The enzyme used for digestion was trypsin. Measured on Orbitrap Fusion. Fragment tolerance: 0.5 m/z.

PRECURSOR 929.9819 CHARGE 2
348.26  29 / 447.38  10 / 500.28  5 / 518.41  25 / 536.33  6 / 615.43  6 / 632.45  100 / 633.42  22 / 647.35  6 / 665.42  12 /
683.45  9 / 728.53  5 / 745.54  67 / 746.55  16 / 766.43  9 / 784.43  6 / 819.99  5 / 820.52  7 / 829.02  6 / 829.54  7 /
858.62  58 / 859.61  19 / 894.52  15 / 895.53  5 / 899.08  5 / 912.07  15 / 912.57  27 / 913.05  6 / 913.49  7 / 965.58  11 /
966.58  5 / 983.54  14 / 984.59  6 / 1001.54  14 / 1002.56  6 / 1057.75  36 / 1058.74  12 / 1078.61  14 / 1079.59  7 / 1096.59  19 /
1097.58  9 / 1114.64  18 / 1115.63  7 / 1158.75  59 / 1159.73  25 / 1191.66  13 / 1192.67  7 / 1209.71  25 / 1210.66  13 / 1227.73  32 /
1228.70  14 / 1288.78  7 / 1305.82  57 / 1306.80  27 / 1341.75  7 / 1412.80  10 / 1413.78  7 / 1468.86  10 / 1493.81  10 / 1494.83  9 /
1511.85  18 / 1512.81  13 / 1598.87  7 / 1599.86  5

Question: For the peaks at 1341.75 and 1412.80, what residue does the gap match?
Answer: The observed gap, 71.05, agrees with the residue mass of alanine (A), 71.04.

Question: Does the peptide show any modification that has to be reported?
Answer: No.

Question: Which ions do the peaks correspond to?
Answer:
ion	m/z
y7	632.45
y8	745.54
y12	1158.75
y9	858.62
y13	1305.82
y11	1057.75
b11	1227.73
y4	348.26
b8-H2O or y10-NH3	912.57
y13 13C	1306.80
y6	518.41
y12 13C	1159.73
b11-H2O	1209.71
y7 13C	633.42
b10-H2O	1096.59
y9 13C	859.61
b10	1114.64
b14	1511.85
y8 13C	746.55
b9	1001.54
b9-H2O	983.54
b11 13C	1228.70
b14 13C	1512.81
y11 13C	1058.74
y5	447.38
b14-H2O	1493.81
b13	1412.80
y14	1468.86
b6-H2O	683.45
b10 13C	1115.63
b15	1598.87
y13-NH3	1288.78
b12	1341.75
b13 13C	1413.78
y16²⁺	829.02
b5-H2O	536.33
b9 13C	1002.56
y7-NH3	615.43
b7-H2O	784.43
b15 13C	1599.86
y16-H2O²⁺	819.99
y8-NH3	728.53

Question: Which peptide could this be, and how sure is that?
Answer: TTTSYFTQALINAVSGGK - secure, 99%